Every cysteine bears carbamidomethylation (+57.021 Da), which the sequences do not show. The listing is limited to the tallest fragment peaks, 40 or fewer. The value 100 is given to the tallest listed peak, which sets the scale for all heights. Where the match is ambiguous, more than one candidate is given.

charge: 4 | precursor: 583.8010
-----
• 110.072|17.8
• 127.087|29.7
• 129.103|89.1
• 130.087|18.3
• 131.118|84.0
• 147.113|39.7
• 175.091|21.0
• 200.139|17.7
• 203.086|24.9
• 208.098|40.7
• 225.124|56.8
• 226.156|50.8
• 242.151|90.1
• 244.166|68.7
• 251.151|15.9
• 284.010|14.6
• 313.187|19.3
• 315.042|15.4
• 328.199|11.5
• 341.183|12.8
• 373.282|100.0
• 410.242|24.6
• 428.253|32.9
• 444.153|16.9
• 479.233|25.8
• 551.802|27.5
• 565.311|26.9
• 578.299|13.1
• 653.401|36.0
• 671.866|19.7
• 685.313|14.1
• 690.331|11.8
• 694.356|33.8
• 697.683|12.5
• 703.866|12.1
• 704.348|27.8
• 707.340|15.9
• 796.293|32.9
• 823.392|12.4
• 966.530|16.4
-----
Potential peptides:
  LQAMMTHLHM[Oxidation]RPSEPKPSPK [0.75]
  LQAMM[Oxidation]THLHMRPSEPKPSPK [0.10]
  LQAM[Oxidation]MTHLHMRPSEPKPSPK [0.05]
Protein: Forkhead box protein P2 (FOXP2, O15409); Residues: 402-421; Species: Homo sapiens; Measured neutral mass: 2331.175 Da
Annotation (top candidate): 110.072 = imm. H | 129.103 = y(1)-H2O | 130.087 = y(1)-NH3 | 147.113 = y(1) | 225.124 = b(2)-NH3 | 226.156 = y(2)-H2O | 242.151 = b(2) | 244.166 = y(2) | 313.187 = b(3) | 410.242 = y(4)-H2O | 428.253 = y(4) | 653.401 = y(6) | 671.866 = y(12)-CH4SO++ | 697.683 = y(18)+++ | 703.866 = y(12)++ | 966.530 = y(9)

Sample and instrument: Species: Homo sapiens. Proteins were proteolysed with trypsin. Fragmentation mode: HCD.